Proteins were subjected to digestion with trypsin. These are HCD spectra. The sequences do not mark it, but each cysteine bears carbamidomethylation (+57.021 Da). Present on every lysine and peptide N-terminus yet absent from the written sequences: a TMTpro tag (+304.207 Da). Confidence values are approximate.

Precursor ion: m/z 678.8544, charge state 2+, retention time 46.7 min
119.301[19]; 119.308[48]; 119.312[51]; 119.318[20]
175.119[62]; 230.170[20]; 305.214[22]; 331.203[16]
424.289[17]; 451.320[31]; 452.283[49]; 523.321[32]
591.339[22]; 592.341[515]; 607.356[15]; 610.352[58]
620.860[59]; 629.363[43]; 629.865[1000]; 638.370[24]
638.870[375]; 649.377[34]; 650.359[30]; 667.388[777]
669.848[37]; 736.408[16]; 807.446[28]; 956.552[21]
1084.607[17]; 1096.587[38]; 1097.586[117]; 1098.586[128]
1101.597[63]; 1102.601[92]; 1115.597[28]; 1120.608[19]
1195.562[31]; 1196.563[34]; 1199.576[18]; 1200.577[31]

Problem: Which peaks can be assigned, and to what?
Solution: y1 +R 175.119; y6 667.388; b1 +F 452.283; b2 +A 523.321; y6-17 650.359; y7-98 736.408; y8-98 807.446; b3-98 592.341; b7-98 956.552; b8-98 1084.607; a1 424.289; p-98(2+) 629.865; p-18(2+) 669.848; cleaved tag 305.214

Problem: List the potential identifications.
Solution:
- FAS[Phospho]PPGLQR, 99%

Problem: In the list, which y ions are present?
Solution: y1 and y6.

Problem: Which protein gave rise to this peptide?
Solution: Erythrocyte membrane protein band 4.1 like 1 (Epb41l1, E9PV14), residues 1226 to 1234.

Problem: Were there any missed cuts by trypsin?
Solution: None were missed.